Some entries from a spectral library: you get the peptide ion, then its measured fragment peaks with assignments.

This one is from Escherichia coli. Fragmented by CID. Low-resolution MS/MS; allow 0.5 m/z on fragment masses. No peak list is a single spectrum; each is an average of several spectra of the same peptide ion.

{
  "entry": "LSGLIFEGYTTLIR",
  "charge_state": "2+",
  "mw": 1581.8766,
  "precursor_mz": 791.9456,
  "mass_to_charge": [258.30, 343.30, 371.30, 401.40, 456.40, 466.40, 484.40, 490.40, 500.30, 502.40, 518.50, 586.40, 587.50, 602.40, 603.50, 604.30, 631.30, 647.40, 652.20, 660.40, 683.00, 686.40, 694.70, 702.40, 728.40, 732.60, 742.60, 759.40, 760.50, 761.70, 764.20, 765.70, 766.60, 767.50, 817.50, 823.50, 824.50, 893.00, 894.20, 898.60, 934.60, 950.70, 952.60, 953.60, 962.60, 965.80, 969.90, 973.90, 979.50, 980.50, 997.50, 1009.00, 1027.90, 1031.20, 1063.50, 1071.40, 1081.50, 1099.50, 1100.50, 1212.50, 1213.60, 1277.90, 1295.60, 1382.80],
  "intensity": [5, 9, 12, 4, 5, 5, 10, 4, 5, 9, 5, 6, 3, 4, 22, 6, 6, 5, 4, 3, 4, 4, 3, 4, 4, 4, 7, 6, 16, 7, 4, 5, 19, 4, 5, 73, 26, 6, 3, 5, 4, 4, 55, 20, 5, 4, 5, 4, 8, 6, 3, 3, 4, 3, 4, 5, 7, 100, 43, 30, 24, 3, 5, 4],
  "label": ["b(3)", "a(4)", "b(4)", "y(3)", "a(5)", "b(5)-H2O", "b(5)", "", "", "y(4)", "", "y(5)-NH3", "y(5)-NH3 iso1", "", "y(5)", "", "b(6)", "", "", "", "", "", "", "", "", "", "b(7)-H2O", "", "b(7)", "", "", "", "y(6)", "y(6) iso1", "b(8)", "y(7)", "y(7) iso1", "", "", "", "y(8)-H2O", "", "y(8)", "y(8) iso1", "b(9)-H2O", "", "", "", "", "", "", "", "", "", "b(10)-H2O", "", "", "y(9)", "y(9) iso1", "y(10)", "y(10) iso1", "", "b(12)", "y(12)"]
}
How sure: almost certain